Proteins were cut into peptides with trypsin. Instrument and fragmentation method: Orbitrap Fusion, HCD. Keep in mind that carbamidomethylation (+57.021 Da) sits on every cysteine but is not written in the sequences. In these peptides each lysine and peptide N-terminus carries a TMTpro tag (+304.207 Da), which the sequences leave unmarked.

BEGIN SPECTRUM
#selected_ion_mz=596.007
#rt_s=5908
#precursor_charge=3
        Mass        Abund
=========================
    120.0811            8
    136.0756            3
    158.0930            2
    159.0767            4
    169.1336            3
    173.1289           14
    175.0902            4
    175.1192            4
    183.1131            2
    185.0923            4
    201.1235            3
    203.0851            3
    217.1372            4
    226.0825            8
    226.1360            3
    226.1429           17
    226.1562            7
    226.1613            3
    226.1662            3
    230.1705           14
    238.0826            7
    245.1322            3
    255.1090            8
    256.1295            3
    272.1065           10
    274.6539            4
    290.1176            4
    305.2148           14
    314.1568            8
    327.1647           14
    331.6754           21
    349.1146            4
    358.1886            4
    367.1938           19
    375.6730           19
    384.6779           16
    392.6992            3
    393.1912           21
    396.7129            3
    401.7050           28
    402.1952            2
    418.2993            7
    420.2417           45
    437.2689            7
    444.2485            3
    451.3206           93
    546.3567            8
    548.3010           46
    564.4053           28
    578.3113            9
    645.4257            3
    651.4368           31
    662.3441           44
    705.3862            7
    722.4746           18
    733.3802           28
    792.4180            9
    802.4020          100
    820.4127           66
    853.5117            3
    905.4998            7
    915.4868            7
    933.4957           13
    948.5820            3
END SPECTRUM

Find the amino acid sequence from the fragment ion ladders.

With a charge of 3+, the precursor at m/z 596.007 amounts to 1784.999 Da as a neutral molecule.

For the y series, read from the C-terminus and start from water plus a proton (19.018):
y1 451.3206: +432.3028 = K(+304.21)
y2 564.4053: +113.0847 = L/I
y3 651.4368: +87.0315 = S
y4 722.4746: +71.0378 = A
y5 853.5117: +131.0371 = M
The gap from the last y ion to the whole peptide (MH+) is 932.49, which corresponds to an unassigned stretch

Series: b; read from: N-terminus; start: a proton (1.007):
b1 420.2417: +419.2344 = D with the terminal +304.21
b2 548.3010: +128.0593 = Q
b3 662.3441: +114.0431 = N
b4 733.3802: +71.0361 = A
b5 820.4127: +87.0325 = S
b6 933.4957: +113.0830 = L/I

Result: DQNASIMASLK, 1784.995 Da (calculated). The masses do not tell L from I, so that choice is not read from the ladders.

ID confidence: 99%
Matched peaks:
y(1): 451.3206
y(1)++: 226.1613
y(2): 564.4053
y(3): 651.4368
y(4): 722.4746
y(5): 853.5117
b(1): 420.2417
b(2): 548.3010
b(3): 662.3441
b(4): 733.3802
b(5): 820.4127
b(6): 933.4957
y(6)-H2O: 948.5820
b(5)-H2O: 802.4020
b(6)-H2O: 915.4868
a(4): 705.3862
a(5): 792.4180
a(6): 905.4998
int(AS): 159.0767
int(SI-CO): 173.1289
int(MA-CO): 175.0902
int(SI-H2O): 183.1131
int(SI): 201.1235
int(MA): 203.0851
int(IM-CO): 217.1372
int(IM): 245.1322
int(MAS-H2O): 272.1065
int(MAS): 290.1176
whole tag: 305.2148